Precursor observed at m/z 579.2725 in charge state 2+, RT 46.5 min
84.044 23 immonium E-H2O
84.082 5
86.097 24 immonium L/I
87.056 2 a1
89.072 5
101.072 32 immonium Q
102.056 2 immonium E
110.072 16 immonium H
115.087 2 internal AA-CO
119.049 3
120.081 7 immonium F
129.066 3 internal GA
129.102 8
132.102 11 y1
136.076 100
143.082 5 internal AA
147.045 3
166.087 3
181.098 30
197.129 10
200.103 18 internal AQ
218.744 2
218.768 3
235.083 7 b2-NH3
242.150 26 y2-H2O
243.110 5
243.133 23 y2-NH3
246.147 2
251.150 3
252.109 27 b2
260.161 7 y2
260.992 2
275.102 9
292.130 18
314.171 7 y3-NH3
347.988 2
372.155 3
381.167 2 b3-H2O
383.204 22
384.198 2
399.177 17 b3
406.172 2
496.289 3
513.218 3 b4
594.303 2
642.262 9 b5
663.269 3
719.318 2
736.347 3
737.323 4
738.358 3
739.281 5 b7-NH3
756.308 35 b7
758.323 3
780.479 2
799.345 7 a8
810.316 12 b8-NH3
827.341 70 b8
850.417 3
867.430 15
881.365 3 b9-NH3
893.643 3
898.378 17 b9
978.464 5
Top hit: NHFNEGGAAQL (99%)
Modifications: none; Precursor error: +3.7 ppm; Explained intensity: 59%; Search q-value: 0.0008; Species: Homo sapiens; Observed mass: 1156.530 Da; Residues the ladder does not order: N1-H2
Probable second peptide in the scan: YQNQEIHNL, 2+, precursor 579.78. Ions: 246.147 = y2; 292.130 = b2; 383.204 = y3; 406.172 = b3; 496.289 = y4; 663.269 = b5; 867.430 = y7

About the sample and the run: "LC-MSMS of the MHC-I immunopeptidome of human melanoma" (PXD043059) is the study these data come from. Organism of origin: Homo sapiens. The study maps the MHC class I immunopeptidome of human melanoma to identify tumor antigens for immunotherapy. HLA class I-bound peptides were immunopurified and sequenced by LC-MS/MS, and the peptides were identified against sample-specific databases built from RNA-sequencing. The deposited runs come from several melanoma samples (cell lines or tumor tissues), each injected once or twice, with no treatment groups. Sample details: extract: MHC class I immunoprecipitated peptides. The workflow contained no protease digestion step. For these measurements the instrument was orbitrap.